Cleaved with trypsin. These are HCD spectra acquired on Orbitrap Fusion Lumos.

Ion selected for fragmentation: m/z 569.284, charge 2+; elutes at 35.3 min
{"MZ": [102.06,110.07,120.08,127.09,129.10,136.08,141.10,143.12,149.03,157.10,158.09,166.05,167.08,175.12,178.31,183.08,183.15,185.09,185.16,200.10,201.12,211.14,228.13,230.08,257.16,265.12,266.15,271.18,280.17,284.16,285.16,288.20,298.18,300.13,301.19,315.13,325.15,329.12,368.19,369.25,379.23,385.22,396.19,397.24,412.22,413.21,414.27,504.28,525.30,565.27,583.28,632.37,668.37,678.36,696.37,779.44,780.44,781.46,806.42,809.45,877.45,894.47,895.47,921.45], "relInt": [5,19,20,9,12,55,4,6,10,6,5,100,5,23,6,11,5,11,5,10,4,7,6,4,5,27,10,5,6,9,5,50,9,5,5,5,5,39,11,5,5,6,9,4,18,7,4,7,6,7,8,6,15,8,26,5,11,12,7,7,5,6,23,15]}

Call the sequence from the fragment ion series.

With a charge of 2+, the precursor at m/z 569.284 amounts to 1136.553 Da as a neutral molecule.

The b series goes from the N-terminus, and its starting value is a proton (1.007):
b2 211.14: +210.13 = maybe L/I + P; order not shown
b3 298.18: +87.04 = S
b4 397.24: +99.06 = V
b5 525.30: +128.06 = Q
b 696.37: +171.07 = maybe G + N; order not shown
b 809.45: +113.08 = L/I
From the last b ion up to MH+ less water: 310.10 = maybe M(+15.99) + Y; order not shown

Sequence with mass gaps: <gap 210.13>SVQ<gap 171.07>L<gap 310.10>. L = Leu or Ile.

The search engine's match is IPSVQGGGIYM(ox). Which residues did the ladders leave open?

210.13 = IP (calculated 210.137)
171.07 = GGG (calculated 171.064)
310.10 = YM(ox) (calculated 310.099)
Its calculated mass is 1136.554 Da, and the precursor gives 1136.553.

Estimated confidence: 99%
Assigned peaks: 166.05 -> y1, 136.08 -> Imm-Y, 329.12 -> y2, 265.12 -> y2-CH4SO, 696.37 -> b8, 412.22 -> internal PSVQ, 668.37 -> a8, 781.46 -> a9, 266.15 -> internal PSV-H2O, 298.18 -> b3, 284.16 -> internal PSV, 678.36 -> b8-H2O, 211.14 -> b2, 809.45 -> b9, 228.13 -> internal GGI, 525.30 -> b5, 280.17 -> b3-H2O, 285.16 -> internal VQG, 183.15 -> a2, 300.13 -> internal QGGG, 369.25 -> a4, 379.23 -> b4-H2O, 102.06 -> y1-CH4SO, 397.24 -> b4